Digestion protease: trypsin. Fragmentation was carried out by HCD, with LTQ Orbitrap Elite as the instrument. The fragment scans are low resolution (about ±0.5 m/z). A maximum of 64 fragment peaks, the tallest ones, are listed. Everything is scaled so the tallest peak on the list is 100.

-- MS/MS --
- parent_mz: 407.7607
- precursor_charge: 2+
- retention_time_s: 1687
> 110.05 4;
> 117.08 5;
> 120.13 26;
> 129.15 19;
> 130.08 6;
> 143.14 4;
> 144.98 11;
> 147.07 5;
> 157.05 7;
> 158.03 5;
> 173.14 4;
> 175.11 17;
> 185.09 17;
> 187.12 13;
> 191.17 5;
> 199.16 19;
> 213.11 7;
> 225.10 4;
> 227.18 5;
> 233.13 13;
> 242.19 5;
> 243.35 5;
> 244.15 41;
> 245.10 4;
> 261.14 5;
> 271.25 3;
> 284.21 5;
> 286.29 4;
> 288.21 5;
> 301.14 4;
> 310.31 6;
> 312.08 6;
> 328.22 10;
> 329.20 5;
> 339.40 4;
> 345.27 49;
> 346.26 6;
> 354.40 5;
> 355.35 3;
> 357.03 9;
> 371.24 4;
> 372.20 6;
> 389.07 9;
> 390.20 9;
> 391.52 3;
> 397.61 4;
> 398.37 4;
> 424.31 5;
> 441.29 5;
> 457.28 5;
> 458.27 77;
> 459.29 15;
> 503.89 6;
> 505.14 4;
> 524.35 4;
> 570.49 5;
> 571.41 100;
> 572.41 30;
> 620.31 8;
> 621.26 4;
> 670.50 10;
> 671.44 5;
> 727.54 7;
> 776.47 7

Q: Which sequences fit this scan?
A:
- SGVLLGIR (99%)

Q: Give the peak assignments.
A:
- 117.08: a2
- 144.98: b2
- 175.11: y1
- 244.15: b3
- 271.25: y2-NH3
- 288.21: y2
- 328.22: y3-NH3
- 345.27: y3
- 441.29: y4-NH3
- 458.27: y4
- 459.29: y4 iso1
- 571.41: y5
- 572.41: y5 iso1
- 670.50: y6
- 671.44: y6 iso1
- 727.54: y7

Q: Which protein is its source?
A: Lipoprotein (Ccel_2248, B8I4T5, Ruminiclostridium cellulolyticum), residues 195 to 202.

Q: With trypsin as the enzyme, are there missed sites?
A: None.

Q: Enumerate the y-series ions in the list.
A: y1, y2, y3, y4, y5, y6 and y7.

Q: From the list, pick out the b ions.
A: b2 and b3.